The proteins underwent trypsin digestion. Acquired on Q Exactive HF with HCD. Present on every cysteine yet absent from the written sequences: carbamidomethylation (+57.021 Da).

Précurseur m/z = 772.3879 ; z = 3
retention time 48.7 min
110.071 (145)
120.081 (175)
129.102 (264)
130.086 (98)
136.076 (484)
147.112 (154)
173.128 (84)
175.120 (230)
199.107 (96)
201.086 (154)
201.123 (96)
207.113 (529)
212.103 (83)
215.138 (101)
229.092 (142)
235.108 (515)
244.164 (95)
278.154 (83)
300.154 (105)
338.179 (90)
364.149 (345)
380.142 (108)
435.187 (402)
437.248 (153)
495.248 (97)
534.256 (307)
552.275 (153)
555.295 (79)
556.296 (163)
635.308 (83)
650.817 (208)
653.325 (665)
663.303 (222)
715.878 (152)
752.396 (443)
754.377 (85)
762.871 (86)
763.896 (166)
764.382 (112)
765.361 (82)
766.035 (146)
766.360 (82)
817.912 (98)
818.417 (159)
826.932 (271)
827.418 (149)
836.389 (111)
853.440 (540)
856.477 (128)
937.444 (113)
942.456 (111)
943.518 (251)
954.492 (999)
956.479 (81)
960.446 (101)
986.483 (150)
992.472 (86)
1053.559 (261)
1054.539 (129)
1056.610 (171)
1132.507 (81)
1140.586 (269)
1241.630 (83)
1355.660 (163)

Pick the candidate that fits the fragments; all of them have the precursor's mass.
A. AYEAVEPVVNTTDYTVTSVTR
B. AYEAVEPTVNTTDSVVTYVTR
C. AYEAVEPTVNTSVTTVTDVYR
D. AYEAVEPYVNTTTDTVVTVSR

Choose C, AYEAVEPTVNTSVTTVTDVYR. The number of matched b and y ions is 7 for A, 10 for B, 18 for C and 7 for D.

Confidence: firm
Fragment ions:
mz,ion
175.120,y_1
338.179,y_2
437.248,y_3
552.275,y_4
653.325,y_5
752.396,y_6
853.440,y_7
954.492,y_8
1053.559,y_9
1140.586,y_10
1241.630,y_11
1355.660,y_12
826.932,y_15++
235.108,b_2
364.149,b_3
435.187,b_4
534.256,b_5
663.303,b_6
635.308,y_5-H2O
817.912,y_15-H2O++
818.417,y_15-NH3++
942.456,b_9-H2O
207.113,a_2
173.128,internal TV-CO
199.107,internal PT
201.086,internal EA
201.123,internal TV
300.154,internal EAV
136.076,immonium Y